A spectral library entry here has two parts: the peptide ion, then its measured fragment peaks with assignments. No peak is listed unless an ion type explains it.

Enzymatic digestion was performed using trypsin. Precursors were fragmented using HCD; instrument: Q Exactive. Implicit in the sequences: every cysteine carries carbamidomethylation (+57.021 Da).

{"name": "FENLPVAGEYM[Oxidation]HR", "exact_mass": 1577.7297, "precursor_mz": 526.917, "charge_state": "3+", "peaks": [[110.071, 18, "Imm-H"], [120.081, 100, "Imm-F"], [136.075, 17, "Imm-Y"], [175.119, 22, "y1"], [228.134, 9, "internal VAG"], [249.123, 32, "a2"], [277.118, 21, "b2"], [391.160, 17, "b3"], [538.253, 10, "y9 2+"], [558.278, 8, "y4-CH4SO"], [744.339, 15, "y6-CH4SO"], [808.342, 14, "y6"], [815.378, 26, "y7-CH4SO"], [879.373, 27, "y7"], [1011.499, 14, "y9-CH4SO"]]}
How sure: 99%

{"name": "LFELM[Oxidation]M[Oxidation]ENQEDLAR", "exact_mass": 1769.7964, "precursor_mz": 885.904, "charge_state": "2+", "peaks": [[120.081, 43, "Imm-F"], [175.119, 41, "y1"], [233.164, 100, "a2"], [246.155, 34, "y2"], [261.128, 8, "internal LM[Oxidation]"], [261.159, 91, "b2"], [277.116, 22, "internal FE"], [295.079, 9, "internal M[Oxidation]M[Oxidation]"], [359.240, 40, "y3"], [390.204, 59, "b3"], [474.266, 29, "y4"], [503.286, 7, "b4"], [603.309, 21, "y5"], [634.772, 7, "y10 2+"], [731.364, 24, "y6"], [828.387, 8, "y7-NH3"], [845.410, 53, "y7"], [956.443, 7, "y8-H2O"], [957.438, 8, "y8-H2O isotope"], [974.451, 43, "y8"], [1057.486, 45, "y9-CH4SO"], [1121.489, 37, "y9"], [1204.523, 34, "y10-CH4SO"], [1268.526, 11, "y10"], [1317.611, 16, "y11-CH4SO"], [1446.641, 6, "y12-CH4SO"]]}
How sure: 99%

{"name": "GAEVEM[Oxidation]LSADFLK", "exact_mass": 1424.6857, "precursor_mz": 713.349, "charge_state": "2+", "peaks": [[120.081, 40, "Imm-F"], [129.066, 94, "b2"], [129.102, 68, "y1-H2O"], [130.086, 27, "y1-NH3"], [147.113, 60, "y1"], [183.112, 30, "internal LS-H2O"], [201.087, 21, "internal AE"], [201.123, 50, "internal LS"], [258.108, 100, "b3"], [261.124, 17, "internal M[Oxidation]L"], [407.264, 31, "y3"], [522.293, 18, "y4"], [593.333, 27, "y5"], [649.327, 18, "y11 2+"], [680.360, 76, "y6"], [793.444, 31, "y7"], [940.484, 29, "y8"], [1069.518, 38, "y9"]]}
How sure: 99%

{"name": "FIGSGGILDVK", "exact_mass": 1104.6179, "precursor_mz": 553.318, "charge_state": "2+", "peaks": [[120.081, 98, "Imm-F"], [129.102, 16, "y1-H2O"], [130.086, 8, "y1-NH3"], [143.117, 3, "internal IG-CO"], [147.112, 17, "y1"], [171.112, 3, "internal IG"], [199.180, 12, "internal IL-CO"], [227.175, 4, "internal IL"], [229.118, 4, "internal LD"], [233.164, 100, "a2"], [246.181, 17, "y2"], [259.102, 4, "internal GSGG"], [261.159, 13, "b2"], [361.207, 9, "y3"], [474.294, 9, "y4"], [644.391, 4, "y6"], [701.417, 7, "y7"], [788.448, 6, "y8"], [827.460, 4, "y9-H2O"], [845.472, 51, "y9"], [958.550, 3, "y10"]]}
How sure: 99%